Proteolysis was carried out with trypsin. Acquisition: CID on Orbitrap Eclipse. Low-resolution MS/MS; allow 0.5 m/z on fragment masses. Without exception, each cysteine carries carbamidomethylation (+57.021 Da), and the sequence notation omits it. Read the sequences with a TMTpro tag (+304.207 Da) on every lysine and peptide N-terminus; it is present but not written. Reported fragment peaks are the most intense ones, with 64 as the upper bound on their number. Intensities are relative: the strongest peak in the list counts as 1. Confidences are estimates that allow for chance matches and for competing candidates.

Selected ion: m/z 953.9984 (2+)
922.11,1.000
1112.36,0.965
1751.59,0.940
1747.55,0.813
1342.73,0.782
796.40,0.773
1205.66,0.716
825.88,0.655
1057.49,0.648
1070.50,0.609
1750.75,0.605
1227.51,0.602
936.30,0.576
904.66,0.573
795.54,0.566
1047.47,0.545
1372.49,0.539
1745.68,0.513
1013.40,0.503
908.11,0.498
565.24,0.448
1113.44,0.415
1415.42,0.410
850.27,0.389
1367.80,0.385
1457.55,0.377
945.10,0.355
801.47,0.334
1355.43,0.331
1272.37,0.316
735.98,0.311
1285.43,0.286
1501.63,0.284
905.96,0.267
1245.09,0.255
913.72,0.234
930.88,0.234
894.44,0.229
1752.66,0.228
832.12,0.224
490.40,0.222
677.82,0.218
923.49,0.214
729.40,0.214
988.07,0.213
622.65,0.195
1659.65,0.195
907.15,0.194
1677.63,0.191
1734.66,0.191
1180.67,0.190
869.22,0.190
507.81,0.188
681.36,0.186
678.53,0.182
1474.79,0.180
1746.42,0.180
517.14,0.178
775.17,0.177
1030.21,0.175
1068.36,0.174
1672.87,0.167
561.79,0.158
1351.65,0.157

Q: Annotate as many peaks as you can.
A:
1112.36 → b7
1342.73 → b9
1057.49 → y6
1227.51 → b8
795.54 → y4
1372.49 → y9
1013.40 → b6
565.24 → y2
1113.44 → b7 iso1
850.27 → b5
945.10 → prec-H2O++
1285.43 → y8
1501.63 → y10
894.44 → y5
677.82 → y9-H2O++
517.14 → b2-H2O

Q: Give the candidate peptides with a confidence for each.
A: TESVEYVDDNK
Reliability: 0.99

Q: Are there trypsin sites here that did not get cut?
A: It has none.